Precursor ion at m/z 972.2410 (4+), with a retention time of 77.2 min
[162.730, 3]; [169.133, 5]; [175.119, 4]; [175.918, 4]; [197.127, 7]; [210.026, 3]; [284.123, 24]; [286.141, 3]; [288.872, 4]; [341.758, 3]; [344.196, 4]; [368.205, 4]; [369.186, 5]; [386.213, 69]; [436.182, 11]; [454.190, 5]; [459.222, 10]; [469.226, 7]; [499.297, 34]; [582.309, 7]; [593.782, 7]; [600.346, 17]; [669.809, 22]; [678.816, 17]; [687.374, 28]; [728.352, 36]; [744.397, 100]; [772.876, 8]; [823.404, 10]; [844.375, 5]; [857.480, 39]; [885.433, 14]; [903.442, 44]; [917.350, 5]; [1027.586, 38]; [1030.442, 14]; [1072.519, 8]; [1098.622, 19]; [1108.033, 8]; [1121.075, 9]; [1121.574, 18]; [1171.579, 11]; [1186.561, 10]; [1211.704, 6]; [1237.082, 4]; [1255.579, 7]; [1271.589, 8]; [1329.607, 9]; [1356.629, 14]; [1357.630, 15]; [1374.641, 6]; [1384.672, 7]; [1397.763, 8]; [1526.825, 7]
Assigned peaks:
- 175.119: y1+ +R
- 386.213: y3+ +PN
- 499.297: y4+ +L
- 600.346: y5+ +T
- 687.374: y6+ +S
- 344.196: y6++
- 744.397: y7+ +G
- 857.480: y8+ +L
- 1027.586: y10+ +GL
- 1098.622: y11+ +A
- 1211.704: y12+ +L
- 1397.763: y14+ +GE
- 1526.825: y15+ +E
- 1121.075: y22++
- 469.226: b4+
- 582.309: b5+ +L
- 903.442: b8+ +YSA
- 1186.561: b11+ +PAD
- 1374.641: b13+ +ST
- 368.205: y3-H2O+
- 369.186: y3-NH3+
- 885.433: b8-H2O+
- 1255.579: b12-H2O+
- 1356.629: b13-H2O+
- 169.133: internal PV-CO
- 197.127: internal PV
- 284.123: internal PAD
- 459.222: internal PVFD
- 1121.574: y22++ 13C
- 1357.630: b13-H2O+ 13C
Peptide: LPEELYSAPADSTVATPVFDGAQEGELAGLLGSTLPNR
Confidence: 0.90
Competing matches: -
Calculated monoisotopic mass: 3884.9320 Da
From protein: DNA-directed RNA polymerase subunit beta (rpoB, P60281)
Location: 950-987
Taxon: Mycolicibacterium smegmatis
Measured neutral mass: 3884.935 Da

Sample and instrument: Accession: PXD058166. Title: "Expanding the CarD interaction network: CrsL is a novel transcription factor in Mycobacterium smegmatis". Sample organism: Mycolicibacterium smegmatis. The sample: material: cells; genotype: CarD-FLAG; treatment: anhydrotetracycline induction; dose: 1 ng/mL anhydrotetracycline; time: stationary phase (24 h); medium: Middlebrook 7H9 with 0.2% glycerol and 0.05% Tween 80; extract: anti-FLAG immunoprecipitation eluate. Enzymatic digestion was performed using trypsin. Data were collected with HCD fragmentation on Orbitrap Fusion Lumos.